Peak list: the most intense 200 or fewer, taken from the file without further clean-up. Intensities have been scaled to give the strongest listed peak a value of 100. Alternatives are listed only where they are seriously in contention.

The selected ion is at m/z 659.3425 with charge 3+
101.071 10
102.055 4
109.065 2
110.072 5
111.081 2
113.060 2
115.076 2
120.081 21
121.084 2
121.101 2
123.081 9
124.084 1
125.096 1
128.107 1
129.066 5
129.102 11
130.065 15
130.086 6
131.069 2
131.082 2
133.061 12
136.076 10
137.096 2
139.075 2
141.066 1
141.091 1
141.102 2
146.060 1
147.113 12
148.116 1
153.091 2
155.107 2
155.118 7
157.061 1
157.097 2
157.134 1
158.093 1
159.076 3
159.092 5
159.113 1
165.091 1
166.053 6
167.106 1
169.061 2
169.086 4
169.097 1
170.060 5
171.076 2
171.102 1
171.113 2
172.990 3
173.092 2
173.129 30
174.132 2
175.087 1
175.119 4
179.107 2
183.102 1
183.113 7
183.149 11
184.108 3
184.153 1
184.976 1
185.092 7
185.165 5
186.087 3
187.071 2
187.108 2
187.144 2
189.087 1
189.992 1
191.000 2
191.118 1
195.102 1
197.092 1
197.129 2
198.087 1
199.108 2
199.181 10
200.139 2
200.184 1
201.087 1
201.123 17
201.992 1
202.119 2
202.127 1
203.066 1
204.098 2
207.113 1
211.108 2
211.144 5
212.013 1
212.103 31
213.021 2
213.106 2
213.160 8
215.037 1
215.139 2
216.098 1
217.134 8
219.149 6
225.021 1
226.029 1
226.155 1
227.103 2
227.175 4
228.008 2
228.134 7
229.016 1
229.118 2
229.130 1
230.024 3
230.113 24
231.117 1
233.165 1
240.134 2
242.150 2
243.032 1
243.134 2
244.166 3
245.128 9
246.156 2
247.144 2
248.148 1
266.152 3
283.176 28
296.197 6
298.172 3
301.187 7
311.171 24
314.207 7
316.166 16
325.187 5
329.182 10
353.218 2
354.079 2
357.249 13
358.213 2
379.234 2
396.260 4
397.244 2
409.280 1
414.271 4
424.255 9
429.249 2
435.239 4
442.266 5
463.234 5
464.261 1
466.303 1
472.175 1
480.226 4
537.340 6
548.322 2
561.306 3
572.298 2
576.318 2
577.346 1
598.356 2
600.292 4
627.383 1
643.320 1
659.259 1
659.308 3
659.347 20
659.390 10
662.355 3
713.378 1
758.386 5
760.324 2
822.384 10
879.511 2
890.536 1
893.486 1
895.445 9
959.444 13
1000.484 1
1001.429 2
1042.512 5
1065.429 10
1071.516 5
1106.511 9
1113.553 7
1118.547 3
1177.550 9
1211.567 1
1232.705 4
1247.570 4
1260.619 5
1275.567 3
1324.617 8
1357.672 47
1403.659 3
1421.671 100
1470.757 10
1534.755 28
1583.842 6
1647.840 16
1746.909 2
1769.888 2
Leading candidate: GATVLLPFAFHC[Carbamidomethyl]TGM[Oxidation]PIK (confidence 0.95)
Elemental formula: C91H142N22O23S2
Calculated monoisotopic mass: 1975.0060 Da
Precursor error: -0.1 ppm
Cleavages seen: 14 of 17
Precursor neutral mass: 1975.006 Da
Order not shown by the fragments: G1-A2, G14-M15, P16-I17
Labelled peaks: 101.071 a2, 110.072 immonium H, 120.081 immonium F, 121.084 immonium F iso1, 129.066 b2, 129.102 y1-H2O, 130.086 y1-NH3, 131.082 internal-TG-CO, 141.066 internal-TG-H2O, 147.113 y1, 148.116 y1 iso1, 159.076 internal-TG, 173.092 internal-AT, 173.129 internal-TV-CO, 174.132 internal-TV-CO iso1, 183.113 internal-TV-H2O, 183.149 internal-LP-CO, 184.153 internal-LP-CO iso1, 185.165 internal-VL-CO, 199.181 internal-LL-CO, 200.184 internal-LL-CO iso1, 201.123 internal-TV, 202.119 a3, 202.127 internal-TV iso1, 211.144 internal-LP, 212.103 b3-H2O, 213.106 b3-H2O iso1, 213.160 internal-VL, 217.134 internal-PF-CO, 227.175 internal-LL, 230.113 b3, 231.117 b3 iso1, 245.128 internal-PF, 296.197 internal-TVL-H2O, 301.187 a4, 311.171 b4-H2O, 314.207 internal-TVL, 316.166 internal-PFA, 329.182 b4, 357.249 y3, 358.213 internal-LPF, 414.271 a5, 424.255 b5-H2O, 429.249 internal-LPFA, 442.266 b5, 463.234 internal-PFAF, 480.226 y8^2, 537.340 b6-H2O, 561.306 y5, 598.356 y6-CH4SO, 600.292 internal-PFAFH, 659.347 prec^3, 662.355 y6, 758.386 y7-CH4SO, 760.324 internal-PFAFHC[Carbamidomethyl], 822.384 y7, 895.445 y8-CH4SO, 959.444 y8, 1042.512 y9-CH4SO, 1106.511 y9, 1113.553 y10-CH4SO, 1177.550 y10, 1260.619 y11-CH4SO, 1324.617 y11, 1357.672 y12-CH4SO, 1403.659 y12-H2O, 1421.671 y12, 1470.757 y13-CH4SO, 1534.755 y13, 1583.842 y14-CH4SO, 1647.840 y14, 1746.909 y15

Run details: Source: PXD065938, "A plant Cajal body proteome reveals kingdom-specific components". The sample originates from Nicotiana benthamiana. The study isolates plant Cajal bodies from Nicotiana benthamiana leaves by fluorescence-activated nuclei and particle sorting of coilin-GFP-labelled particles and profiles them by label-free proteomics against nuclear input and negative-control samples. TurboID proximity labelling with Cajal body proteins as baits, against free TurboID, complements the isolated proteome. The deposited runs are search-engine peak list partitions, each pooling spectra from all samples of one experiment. Enzyme: trypsin. Fragment peaks have been charge-reduced to 1+ wherever their charge could be determined.